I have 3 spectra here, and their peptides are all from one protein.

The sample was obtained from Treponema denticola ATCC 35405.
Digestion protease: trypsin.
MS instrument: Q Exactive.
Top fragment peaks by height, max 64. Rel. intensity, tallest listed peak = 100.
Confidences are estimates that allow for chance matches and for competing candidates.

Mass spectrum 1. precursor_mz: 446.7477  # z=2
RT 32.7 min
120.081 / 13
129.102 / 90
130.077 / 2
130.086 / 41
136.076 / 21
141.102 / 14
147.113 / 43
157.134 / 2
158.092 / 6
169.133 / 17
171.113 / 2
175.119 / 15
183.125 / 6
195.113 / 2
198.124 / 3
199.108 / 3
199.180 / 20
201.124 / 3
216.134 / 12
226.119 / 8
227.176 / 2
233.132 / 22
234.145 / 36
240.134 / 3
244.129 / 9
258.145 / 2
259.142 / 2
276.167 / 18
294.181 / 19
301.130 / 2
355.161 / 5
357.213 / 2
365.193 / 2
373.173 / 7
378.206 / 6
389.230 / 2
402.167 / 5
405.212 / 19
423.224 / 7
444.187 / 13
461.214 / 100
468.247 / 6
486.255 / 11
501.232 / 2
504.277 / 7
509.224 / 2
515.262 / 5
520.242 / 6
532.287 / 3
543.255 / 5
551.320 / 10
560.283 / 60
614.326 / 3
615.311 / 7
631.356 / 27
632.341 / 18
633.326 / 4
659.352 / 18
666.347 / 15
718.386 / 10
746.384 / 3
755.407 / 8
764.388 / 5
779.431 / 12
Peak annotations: 147.113 [y1+ +K]; 234.145 [y2+ +S]; 183.125 [b1+ +(+26.02)-R]; 461.214 [b3+ +YD]; 560.283 [b4+ +V]; 659.352 [b5+ +V]; 746.384 [b6+ +S]; 129.102 [y1-H2O+]; 130.086 [y1-NH3+]; 216.134 [y2-H2O+]; 444.187 [b3-NH3+]; 543.255 [b4-NH3+]; 532.287 [a4+]; 631.356 [a5+]; 718.386 [a6+]; 136.076 [Y immonium]
Proposed peptide: (+26.02)-RYDVVSK [high]

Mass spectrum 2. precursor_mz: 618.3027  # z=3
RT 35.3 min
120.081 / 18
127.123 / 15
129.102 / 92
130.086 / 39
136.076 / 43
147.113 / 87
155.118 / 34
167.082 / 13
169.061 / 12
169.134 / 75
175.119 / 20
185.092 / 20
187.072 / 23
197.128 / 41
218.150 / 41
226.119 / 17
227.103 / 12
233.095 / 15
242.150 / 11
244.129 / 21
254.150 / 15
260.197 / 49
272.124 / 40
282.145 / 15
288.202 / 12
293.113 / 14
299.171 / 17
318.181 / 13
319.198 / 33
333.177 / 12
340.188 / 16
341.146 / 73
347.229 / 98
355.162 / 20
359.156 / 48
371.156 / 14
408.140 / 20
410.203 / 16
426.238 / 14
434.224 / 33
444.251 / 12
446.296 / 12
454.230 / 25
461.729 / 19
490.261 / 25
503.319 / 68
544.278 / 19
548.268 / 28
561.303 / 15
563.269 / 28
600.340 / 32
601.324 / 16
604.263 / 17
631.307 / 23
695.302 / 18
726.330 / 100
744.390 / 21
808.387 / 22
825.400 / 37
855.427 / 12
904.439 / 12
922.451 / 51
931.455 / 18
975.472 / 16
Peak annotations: 147.113 [y1+ +K]; 218.150 [y2+ +A]; 319.198 [y3+ +T]; 434.224 [y4+ +D]; 563.269 [y5+ +E]; 726.330 [y6+ +Y]; 825.400 [y7+ +V]; 922.451 [y8+ +P]; 461.729 [y8++]; 155.118 [b1+ +(+26.02)-K]; 318.181 [b2+ +Y]; 561.303 [b4+ +KD]; 931.455 [b8+]; 129.102 [y1-H2O+]; 130.086 [y1-NH3+]; 904.439 [y8-H2O+]; 544.278 [b4-NH3+]; 127.123 [a1+]; 371.156 [internal-PSGE]; 408.140 [internal-YED]; 604.263 [internal-PVYED]; 136.076 [Y immonium]
Proposed peptide: (+26.02)-KYKDPSGEPVYEDTAK [high]

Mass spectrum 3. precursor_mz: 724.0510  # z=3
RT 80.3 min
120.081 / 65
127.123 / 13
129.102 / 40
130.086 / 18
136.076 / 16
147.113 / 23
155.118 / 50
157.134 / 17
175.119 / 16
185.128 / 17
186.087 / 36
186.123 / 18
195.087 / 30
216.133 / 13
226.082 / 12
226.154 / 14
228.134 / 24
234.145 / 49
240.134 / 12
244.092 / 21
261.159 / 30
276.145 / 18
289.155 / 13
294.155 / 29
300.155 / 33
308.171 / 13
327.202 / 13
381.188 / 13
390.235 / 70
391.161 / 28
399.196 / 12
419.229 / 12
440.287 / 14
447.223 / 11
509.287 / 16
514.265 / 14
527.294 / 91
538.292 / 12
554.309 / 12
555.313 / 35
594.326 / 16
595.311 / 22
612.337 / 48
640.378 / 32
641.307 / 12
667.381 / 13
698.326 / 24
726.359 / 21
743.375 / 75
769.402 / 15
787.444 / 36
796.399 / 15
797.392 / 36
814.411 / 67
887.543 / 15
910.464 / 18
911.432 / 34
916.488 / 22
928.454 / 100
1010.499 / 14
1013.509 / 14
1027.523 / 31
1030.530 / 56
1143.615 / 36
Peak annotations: 147.113 [y1+ +K]; 234.145 [y2+ +S]; 390.235 [y4+ +GV]; 527.294 [y5+ +H]; 640.378 [y6+ +L]; 787.444 [y7+ +F]; 916.488 [y8+ +E]; 1030.530 [y9+ +N]; 1143.615 [y10+ +L]; 155.118 [b1+ +(+26.02)-K]; 226.154 [b2+ +A]; 327.202 [b3+ +T]; 440.287 [b4+ +L]; 555.313 [b5+ +D]; 612.337 [b6+ +G]; 743.375 [b7+ +M]; 814.411 [b8+ +A]; 928.454 [b9+ +N]; 1027.523 [b10+ +V]; 514.265 [b10++]; 129.102 [y1-H2O+]; 130.086 [y1-NH3+]; 216.133 [y2-H2O+]; 509.287 [y5-H2O+]; 1013.509 [y9-NH3+]; 538.292 [b5-NH3+]; 594.326 [b6-H2O+]; 595.311 [b6-NH3+]; 796.399 [b8-H2O+]; 797.392 [b8-NH3+]; 399.196 [b8-NH3++]; 911.432 [b9-NH3+]; 1010.499 [b10-NH3+]; 910.464 [b17-H2O++]; 127.123 [a1+]; 186.087 [internal-AN]; 195.087 [internal-HG]; 226.082 [internal-NE-H2O]; 228.134 [internal-LN]; 244.092 [internal-NE]; 261.159 [internal-FL]; 294.155 [internal-HGV]; 308.171 [internal-LHG]; 381.188 [internal-HGVS]; 391.161 [internal-NEF]; 120.081 [F immonium]
Proposed peptide: (+26.02)-KATLDGMANVLNEFLHGVSK [high]

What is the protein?
Cytoplasmic filament protein A (cfpA, Q73PF7).

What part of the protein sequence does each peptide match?
RYDVVSK (291-297), KYKDPSGEPVYEDTAK (453-468), KATLDGMANVLNEFLHGVSK (563-582).

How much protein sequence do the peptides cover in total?
6% of the sequence (43 out of 682 residues).